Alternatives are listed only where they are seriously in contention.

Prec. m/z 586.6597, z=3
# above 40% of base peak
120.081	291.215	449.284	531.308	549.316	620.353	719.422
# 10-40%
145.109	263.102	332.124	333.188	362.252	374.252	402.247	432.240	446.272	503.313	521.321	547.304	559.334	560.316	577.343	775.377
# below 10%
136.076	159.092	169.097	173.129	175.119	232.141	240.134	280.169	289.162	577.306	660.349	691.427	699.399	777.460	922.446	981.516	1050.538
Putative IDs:
1) [+144.1021]-GSIFAVFDSIQSAK[+144.1021] | confident
Mods: an iTRAQ 4-plex tag on the N-terminus and an iTRAQ 4-plex tag on K14 | Molecular formula: C75[13C]6H128N18[15N]2O23 | Error: -1.7 ppm | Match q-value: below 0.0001 | Protein's organism: Mus musculus | Measured neutral mass: 1756.957 Da | Order not fixed by the main ion series: G1-S2, F7-D8, S9-I10
Explained peaks: b5 = 620.35 | imm F = 120.08 | b4-H2O = 531.31 | y3 = 449.28 | b6 = 719.42 | b4 = 549.32 | y1 = 291.22 | b3 = 402.25 | y4-NH3 = 560.32 | y2 = 362.25 | y4 = 577.34 | int. FD = 263.10 | y4-H2O = 559.33 | a4 = 521.32 | a3 = 374.25 | intact tag = 145.11 | y4-H2O^2+ = 280.17 | b2 = 289.16 | b9-H2O = 1050.54 | a6 = 691.43 | b8 = 981.52 | y6 = 777.46

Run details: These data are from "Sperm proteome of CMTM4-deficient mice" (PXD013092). The specimen is from Mus musculus. Conditions of this sample: material: sperm; itraq mix: Cmtm4 knockout and wild type. The protein sample was treated with trypsin for digestion. Instrument of acquisition: Q Exactive.